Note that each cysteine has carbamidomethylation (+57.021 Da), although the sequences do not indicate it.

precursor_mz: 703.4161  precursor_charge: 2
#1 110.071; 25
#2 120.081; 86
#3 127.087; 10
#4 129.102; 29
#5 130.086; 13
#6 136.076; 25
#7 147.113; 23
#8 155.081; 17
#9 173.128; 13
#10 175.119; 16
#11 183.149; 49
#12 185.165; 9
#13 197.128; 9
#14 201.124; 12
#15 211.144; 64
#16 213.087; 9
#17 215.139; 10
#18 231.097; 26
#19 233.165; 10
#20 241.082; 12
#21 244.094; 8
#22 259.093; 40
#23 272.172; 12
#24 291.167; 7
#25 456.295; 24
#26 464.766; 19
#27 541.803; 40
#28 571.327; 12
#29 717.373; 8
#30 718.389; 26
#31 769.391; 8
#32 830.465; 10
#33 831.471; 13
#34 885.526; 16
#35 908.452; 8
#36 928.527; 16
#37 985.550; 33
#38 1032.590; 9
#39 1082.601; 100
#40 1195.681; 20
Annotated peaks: y1 175.119 | y2 272.172 | y4 456.295 | y6 718.389 | y7 831.471 | y8 928.527 | y8²⁺ 464.766 | y9 985.550 | y10 1082.601 | y10²⁺ 541.803 | y11 1195.681 | b2 211.144 | a2 183.149 | int(PG-CO) 127.087 | int(PG) 155.081 | imm. F 120.081
Interpretation: IPLPGPLFDALPR
Conf.: 99%
Next best: nothing close
Molecular formula: C68H108N16O16 | Theoretical neutral mass: 1404.8129 Da | Mass error: +3.4 ppm | Explained intensity: 61% | From protein: Inositol polyphosphate-4-phosphatase type I A (INPP4A, A0A5F9DAW4) | Location: 767-779 | Taxon: Oryctolagus cuniculus | Precursor neutral mass: 1404.818 Da

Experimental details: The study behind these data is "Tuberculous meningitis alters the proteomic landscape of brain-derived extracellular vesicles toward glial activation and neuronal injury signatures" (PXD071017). The sample was obtained from Oryctolagus cuniculus. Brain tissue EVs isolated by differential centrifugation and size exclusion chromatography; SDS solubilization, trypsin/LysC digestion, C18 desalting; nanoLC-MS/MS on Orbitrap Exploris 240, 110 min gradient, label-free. Experimental condition: material: brain-derived extracellular vesicles. Proteins were subjected to digestion with trypsin. The spectra were recorded on Orbitrap Exploris 240.